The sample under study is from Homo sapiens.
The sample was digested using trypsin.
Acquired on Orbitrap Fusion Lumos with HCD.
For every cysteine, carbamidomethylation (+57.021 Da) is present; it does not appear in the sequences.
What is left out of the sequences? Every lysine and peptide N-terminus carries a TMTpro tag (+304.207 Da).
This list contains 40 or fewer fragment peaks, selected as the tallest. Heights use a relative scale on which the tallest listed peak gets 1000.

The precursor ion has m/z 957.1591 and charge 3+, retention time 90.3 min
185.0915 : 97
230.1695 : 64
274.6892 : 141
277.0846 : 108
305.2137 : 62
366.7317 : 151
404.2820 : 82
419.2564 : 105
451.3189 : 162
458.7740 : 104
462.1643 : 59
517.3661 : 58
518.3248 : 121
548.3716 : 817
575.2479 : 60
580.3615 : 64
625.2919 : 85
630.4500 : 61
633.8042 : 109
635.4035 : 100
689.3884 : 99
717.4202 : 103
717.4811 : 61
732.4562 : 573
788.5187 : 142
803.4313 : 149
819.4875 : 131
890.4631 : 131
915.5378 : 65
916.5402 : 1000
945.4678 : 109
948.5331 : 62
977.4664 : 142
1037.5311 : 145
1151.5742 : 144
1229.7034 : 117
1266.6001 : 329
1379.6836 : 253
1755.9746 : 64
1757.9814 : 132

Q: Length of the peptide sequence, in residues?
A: 21 residues long.

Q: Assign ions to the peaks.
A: 185.0915 [PS internal] | 274.6892 [y_2^2] | 277.0846 [M[+15.9949]E internal] | 305.2137 [tag ion] | 366.7317 [y_4^2] | 419.2564 [b_1] | 451.3189 [y_1] | 458.7740 [y_6^2] | 462.1643 [M[+15.9949]EAN internal] | 518.3248 [b_2] | 548.3716 [y_2] | 635.4035 [y_3] | 689.3884 [b_4] | 732.4562 [y_4] | 803.4313 [b_5] | 819.4875 [y_5] | 890.4631 [b_6] | 916.5402 [y_6] | 1037.5311 [b_7] | 1151.5742 [b_8] | 1266.6001 [b_9] | 1379.6836 [b_10]

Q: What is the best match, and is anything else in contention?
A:
1) NVGNNSFNDIM[+15.9949]EANLPSPSPK | near certain, 99%

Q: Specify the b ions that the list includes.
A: b1, b2, b4, b5, b6, b7, b8, b9 and b10.